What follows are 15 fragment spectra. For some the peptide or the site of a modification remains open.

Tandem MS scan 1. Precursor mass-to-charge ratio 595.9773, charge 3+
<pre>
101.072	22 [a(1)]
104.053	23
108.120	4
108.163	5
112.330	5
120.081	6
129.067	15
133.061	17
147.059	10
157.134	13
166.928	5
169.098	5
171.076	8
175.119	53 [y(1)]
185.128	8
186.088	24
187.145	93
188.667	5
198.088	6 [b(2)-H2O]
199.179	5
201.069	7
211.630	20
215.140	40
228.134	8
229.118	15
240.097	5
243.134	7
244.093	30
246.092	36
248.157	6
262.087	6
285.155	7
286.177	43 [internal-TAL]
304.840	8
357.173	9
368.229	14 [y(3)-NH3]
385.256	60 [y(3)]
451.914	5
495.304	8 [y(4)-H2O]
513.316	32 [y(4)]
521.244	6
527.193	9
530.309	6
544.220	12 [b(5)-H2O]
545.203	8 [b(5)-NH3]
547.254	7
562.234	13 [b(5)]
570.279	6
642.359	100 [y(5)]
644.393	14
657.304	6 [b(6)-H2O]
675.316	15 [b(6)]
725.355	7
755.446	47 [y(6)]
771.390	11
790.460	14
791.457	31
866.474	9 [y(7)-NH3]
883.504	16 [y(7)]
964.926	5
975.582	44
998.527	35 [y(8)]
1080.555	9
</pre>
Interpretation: QSC[+71.0371]TALIDQLEQPIR (strong, 90%)

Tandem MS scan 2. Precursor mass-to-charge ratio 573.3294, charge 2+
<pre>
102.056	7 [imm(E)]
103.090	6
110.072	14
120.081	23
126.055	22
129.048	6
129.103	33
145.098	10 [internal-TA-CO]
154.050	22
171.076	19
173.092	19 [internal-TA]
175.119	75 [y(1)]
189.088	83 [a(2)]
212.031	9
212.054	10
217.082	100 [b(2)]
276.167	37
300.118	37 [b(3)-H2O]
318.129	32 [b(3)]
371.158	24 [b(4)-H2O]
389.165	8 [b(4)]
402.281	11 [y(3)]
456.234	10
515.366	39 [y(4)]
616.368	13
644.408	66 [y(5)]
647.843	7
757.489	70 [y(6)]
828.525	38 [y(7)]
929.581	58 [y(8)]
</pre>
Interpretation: SETALELVKR (very strong, 99%)
Mods: none
Share of listed intensity explained: 75%

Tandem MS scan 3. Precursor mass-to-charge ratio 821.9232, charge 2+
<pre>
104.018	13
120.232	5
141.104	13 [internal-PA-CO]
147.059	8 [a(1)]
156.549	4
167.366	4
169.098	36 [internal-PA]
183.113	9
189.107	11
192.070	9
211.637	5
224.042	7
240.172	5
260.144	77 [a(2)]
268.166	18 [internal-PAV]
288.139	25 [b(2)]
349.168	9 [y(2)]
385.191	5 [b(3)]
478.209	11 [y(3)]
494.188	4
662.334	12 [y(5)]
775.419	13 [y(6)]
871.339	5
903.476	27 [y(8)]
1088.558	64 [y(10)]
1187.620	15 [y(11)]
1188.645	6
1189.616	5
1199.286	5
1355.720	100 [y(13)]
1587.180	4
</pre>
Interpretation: C[+71.0371]LPAVGQGALAIEC[+71.0371]R (strong, 90%)

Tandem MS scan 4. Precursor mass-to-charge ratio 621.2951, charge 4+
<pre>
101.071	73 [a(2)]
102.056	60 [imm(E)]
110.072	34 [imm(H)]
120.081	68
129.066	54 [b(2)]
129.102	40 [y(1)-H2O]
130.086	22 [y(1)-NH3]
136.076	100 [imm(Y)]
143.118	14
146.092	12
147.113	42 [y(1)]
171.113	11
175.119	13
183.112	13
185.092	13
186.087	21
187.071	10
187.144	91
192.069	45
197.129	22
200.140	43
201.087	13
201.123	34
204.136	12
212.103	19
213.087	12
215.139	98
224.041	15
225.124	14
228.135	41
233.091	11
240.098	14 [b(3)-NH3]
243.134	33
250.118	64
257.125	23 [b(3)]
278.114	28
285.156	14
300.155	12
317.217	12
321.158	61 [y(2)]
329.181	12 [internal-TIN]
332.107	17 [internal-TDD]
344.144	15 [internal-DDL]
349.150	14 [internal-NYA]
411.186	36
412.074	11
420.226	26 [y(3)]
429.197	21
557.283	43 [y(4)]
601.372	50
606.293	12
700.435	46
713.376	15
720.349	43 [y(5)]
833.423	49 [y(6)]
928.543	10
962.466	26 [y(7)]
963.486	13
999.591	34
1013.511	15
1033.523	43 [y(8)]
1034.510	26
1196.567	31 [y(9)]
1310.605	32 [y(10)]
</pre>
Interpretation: AGQTDDLEQTINYAELYHVC[+71.0371]K (strong, 90%)

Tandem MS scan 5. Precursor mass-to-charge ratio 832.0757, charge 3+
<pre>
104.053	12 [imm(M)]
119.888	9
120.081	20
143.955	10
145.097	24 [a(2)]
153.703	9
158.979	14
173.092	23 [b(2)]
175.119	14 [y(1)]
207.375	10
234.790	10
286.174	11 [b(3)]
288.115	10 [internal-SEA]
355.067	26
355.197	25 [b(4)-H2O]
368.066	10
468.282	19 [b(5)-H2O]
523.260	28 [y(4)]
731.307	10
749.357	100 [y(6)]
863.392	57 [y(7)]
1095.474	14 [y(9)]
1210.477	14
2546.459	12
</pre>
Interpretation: TAISLLGLLDSEADTMNPEANYR (strong, 90%)
Mods: none
Share of listed intensity explained: 69%

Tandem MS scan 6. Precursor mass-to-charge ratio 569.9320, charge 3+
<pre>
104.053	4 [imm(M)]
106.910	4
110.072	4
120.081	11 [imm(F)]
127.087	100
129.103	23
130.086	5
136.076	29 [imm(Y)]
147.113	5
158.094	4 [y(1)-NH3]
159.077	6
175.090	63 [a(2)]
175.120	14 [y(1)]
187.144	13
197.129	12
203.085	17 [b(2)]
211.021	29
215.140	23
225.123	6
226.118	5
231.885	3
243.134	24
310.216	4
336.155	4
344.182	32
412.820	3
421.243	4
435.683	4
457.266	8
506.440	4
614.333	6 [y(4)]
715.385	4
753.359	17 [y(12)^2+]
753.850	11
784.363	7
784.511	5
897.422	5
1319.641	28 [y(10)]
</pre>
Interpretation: AMADGTFREDLYYR (strong, 90%)
Mods: none
Share of listed intensity explained: 35%

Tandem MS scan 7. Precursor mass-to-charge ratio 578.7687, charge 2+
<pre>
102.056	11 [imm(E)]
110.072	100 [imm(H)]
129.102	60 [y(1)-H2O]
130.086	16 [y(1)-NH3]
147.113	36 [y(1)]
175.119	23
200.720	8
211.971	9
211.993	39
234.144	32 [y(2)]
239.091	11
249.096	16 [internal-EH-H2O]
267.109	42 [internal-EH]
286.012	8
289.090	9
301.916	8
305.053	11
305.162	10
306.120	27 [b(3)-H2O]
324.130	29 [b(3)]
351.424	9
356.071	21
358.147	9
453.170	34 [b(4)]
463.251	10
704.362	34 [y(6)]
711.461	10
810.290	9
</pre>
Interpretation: GEHEPMEISK (strong, 90%)
Mods: none
Share of listed intensity explained: 68%

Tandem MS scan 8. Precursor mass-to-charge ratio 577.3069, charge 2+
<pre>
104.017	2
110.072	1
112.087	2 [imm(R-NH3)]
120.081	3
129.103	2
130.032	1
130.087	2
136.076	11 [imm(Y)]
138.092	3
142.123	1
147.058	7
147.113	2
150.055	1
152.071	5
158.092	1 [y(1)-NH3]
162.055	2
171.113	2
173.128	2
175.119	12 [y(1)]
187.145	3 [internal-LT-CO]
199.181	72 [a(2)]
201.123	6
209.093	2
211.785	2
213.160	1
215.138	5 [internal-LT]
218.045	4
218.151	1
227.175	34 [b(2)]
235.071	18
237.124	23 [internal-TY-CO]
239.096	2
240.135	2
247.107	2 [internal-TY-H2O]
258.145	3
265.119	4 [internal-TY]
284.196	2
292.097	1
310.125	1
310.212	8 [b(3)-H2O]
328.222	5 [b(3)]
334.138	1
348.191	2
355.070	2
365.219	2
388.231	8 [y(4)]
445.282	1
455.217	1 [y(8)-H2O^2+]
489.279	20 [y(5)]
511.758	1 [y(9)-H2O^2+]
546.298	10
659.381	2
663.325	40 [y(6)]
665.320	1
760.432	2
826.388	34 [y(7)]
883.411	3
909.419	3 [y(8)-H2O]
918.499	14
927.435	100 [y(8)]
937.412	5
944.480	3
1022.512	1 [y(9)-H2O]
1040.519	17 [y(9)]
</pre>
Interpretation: ILTYC[+71.0371]TGGVR (strong, 90%)

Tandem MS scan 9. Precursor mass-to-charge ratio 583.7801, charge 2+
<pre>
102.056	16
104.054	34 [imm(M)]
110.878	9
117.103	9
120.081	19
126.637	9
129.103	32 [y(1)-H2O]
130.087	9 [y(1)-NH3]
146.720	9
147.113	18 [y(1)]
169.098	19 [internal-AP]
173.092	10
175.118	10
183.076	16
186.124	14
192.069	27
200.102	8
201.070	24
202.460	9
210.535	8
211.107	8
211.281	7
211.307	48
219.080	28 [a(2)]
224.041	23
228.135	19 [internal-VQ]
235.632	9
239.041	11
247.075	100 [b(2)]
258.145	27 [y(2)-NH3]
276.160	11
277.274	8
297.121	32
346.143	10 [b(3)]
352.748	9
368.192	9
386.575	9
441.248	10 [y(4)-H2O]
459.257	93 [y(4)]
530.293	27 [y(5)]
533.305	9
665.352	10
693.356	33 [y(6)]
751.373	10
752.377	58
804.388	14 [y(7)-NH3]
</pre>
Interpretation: MDVQYAPSQK (very strong, 99%)
Mods: none
Share of listed intensity explained: 50%

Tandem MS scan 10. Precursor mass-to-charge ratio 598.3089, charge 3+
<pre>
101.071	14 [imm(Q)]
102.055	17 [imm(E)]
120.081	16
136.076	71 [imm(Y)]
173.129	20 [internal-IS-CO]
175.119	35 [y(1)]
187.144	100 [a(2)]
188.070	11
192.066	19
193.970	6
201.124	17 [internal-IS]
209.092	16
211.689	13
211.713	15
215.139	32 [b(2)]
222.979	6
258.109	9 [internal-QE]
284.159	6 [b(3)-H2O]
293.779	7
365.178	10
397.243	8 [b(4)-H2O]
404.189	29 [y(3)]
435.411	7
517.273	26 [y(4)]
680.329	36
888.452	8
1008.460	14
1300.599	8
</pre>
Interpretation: TISIIQEAEQYINDR (strong, 90%)
Mods: none
Share of listed intensity explained: 67%

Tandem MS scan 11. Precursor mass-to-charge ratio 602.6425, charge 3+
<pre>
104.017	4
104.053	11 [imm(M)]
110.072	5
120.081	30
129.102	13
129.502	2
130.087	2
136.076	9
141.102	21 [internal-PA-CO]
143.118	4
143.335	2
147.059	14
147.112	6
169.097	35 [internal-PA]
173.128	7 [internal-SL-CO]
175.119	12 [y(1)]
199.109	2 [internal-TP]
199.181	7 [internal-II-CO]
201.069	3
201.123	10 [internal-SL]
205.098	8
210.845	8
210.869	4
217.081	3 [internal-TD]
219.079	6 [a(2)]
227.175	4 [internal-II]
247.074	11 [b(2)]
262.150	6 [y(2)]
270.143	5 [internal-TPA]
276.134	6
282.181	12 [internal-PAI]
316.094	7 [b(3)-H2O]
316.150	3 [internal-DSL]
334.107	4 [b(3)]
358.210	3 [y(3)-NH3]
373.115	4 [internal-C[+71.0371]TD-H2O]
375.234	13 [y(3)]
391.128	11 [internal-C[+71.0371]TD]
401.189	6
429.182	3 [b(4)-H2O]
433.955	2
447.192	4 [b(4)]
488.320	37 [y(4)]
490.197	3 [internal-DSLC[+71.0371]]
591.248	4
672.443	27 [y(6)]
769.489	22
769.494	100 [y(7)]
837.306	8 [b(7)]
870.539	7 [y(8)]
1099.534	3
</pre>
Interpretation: MDSLC[+71.0371]TDVTPAIILSR (strong, 90%)

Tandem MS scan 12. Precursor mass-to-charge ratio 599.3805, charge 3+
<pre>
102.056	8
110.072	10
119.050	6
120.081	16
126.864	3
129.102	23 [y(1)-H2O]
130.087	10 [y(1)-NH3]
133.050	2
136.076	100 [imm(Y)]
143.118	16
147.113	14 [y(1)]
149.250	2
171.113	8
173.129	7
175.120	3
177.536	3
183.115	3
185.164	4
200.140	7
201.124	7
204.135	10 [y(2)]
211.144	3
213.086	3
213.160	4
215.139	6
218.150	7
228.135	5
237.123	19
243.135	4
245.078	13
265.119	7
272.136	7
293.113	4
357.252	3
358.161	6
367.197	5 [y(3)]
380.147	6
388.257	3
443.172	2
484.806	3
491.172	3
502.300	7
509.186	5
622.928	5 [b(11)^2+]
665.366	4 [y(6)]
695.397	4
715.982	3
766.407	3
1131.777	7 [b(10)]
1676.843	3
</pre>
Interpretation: RLRPLIVLAVLNAYGK (strong, 90%)
Mods: none
Share of listed intensity explained: 43%

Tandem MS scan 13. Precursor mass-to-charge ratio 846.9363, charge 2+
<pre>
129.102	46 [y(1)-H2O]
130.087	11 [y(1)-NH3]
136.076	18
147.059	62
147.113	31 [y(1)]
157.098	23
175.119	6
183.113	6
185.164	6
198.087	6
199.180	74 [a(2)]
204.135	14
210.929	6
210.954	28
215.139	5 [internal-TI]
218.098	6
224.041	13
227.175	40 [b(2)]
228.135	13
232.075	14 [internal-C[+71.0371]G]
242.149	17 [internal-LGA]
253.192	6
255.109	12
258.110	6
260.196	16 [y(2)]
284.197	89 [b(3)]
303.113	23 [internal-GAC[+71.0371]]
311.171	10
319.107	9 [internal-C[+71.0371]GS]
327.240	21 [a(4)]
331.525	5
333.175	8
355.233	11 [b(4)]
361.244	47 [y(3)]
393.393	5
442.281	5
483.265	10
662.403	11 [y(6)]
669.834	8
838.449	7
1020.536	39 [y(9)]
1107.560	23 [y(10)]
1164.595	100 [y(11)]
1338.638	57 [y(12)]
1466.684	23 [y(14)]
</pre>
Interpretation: LLGAC[+71.0371]GSC[+71.0371]PSSTITLK (strong, 90%)

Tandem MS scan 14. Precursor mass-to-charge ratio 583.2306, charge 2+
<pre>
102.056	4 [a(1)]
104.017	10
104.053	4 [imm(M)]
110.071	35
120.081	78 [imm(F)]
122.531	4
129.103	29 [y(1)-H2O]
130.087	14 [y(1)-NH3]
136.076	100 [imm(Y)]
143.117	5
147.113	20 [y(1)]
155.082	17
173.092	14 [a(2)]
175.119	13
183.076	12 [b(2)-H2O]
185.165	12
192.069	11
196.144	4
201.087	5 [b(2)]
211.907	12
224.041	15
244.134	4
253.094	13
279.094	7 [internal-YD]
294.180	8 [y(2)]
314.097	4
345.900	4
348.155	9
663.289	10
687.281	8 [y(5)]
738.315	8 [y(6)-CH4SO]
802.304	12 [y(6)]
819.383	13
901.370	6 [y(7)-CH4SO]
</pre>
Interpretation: EAYDM[Oxidation]DMFK (weak, 60%); EAYDMDM[Oxidation]FK (weak, 40%)

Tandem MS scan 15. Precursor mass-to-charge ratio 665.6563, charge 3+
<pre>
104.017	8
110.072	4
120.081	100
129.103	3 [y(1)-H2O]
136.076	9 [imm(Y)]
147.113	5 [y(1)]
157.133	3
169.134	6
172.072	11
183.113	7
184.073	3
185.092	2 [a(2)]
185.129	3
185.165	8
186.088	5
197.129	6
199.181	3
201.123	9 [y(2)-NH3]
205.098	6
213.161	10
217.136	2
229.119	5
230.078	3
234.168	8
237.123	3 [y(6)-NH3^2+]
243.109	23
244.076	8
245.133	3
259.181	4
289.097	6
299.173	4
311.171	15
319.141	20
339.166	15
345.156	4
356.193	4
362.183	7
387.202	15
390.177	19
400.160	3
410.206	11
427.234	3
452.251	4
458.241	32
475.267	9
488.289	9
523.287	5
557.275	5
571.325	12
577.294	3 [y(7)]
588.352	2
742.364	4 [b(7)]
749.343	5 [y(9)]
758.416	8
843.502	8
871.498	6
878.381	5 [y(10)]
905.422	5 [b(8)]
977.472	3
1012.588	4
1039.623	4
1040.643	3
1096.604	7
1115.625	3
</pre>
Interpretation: DPSISELYIVEGDSAGGSAK (strong, 90%)
Mods: none
Share of listed intensity explained: 10%

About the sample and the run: The sample was sourced from Bacillus subtilis subsp. subtilis str. 168. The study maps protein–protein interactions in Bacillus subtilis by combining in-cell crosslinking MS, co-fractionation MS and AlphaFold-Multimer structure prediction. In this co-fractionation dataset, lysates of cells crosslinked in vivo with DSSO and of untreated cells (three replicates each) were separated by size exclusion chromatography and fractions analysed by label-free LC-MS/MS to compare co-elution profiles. Digestion of the proteins employed trypsin. Spectra from Q Exactive.